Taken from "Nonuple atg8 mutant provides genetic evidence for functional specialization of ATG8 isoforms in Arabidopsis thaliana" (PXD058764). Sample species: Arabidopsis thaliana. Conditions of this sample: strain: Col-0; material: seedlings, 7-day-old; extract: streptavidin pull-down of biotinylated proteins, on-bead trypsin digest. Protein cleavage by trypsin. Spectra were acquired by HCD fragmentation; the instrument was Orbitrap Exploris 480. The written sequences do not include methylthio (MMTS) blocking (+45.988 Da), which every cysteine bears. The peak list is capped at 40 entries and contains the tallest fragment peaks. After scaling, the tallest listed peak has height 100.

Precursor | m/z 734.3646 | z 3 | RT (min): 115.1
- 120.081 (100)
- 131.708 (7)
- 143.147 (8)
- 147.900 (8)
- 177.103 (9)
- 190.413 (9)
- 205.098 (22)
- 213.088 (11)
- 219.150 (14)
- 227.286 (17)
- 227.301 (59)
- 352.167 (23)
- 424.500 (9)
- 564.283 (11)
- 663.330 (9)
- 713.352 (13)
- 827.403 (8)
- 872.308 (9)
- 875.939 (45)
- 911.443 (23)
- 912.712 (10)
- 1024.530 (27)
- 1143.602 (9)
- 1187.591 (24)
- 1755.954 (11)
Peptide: FGFVPDLTHYLYTNNMLR
Estimated probability: 0.90
Modified residues: none | Elemental formula: C103H149N25O27S | Share of listed intensity explained: 64% | Cleavages seen: 8 of 17 | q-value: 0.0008 | Residues the ladder does not order: F1-G2, D6-L7, T8-H9, Y12-R18
Fragment ions: [(911.443, "y7"), (1024.530, "y8 +L"), (1187.591, "y9 +Y"), (713.352, "y11²⁺ +TH"), (827.403, "y13²⁺ +DL"), (875.939, "y14²⁺ +P"), (205.098, "b2 +FG"), (352.167, "b3 +F"), (177.103, "a2"), (213.088, "PD internal"), (564.283, "PDLTH internal"), (120.081, "Imm-F")]